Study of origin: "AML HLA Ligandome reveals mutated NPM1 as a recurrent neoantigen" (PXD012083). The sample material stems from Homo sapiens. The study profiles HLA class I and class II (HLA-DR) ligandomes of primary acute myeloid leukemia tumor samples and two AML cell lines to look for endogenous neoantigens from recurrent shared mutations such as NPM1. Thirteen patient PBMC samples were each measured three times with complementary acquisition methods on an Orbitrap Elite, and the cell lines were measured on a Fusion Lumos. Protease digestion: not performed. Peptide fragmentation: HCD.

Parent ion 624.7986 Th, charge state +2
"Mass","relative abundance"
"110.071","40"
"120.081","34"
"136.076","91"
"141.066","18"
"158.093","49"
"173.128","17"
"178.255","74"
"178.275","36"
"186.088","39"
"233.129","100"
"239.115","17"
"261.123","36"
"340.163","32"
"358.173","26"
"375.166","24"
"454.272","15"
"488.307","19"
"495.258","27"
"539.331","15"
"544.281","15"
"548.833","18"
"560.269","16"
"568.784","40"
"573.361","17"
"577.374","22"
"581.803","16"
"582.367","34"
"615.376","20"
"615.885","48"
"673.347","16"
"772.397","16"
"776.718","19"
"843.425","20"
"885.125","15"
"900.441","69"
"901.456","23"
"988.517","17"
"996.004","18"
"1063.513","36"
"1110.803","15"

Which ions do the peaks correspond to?
y4+ 544.281 | y6+ 772.397 | y7+ 843.425 | y8+ 900.441 | y9+ 1063.513 | b2+ 186.088 | a2+ 158.093 | Imm-Y 136.076

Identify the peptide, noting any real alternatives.
NAYGALDAYYK (confident)

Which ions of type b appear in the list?
b2.

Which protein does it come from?
RNA-binding protein 4 (RBM4, Q9BWF3), residues 213 to 223.

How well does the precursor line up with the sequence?
m/z (calc) = 624.7984; error = +0.3 ppm.

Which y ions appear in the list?
y4, y6, y7, y8 and y9.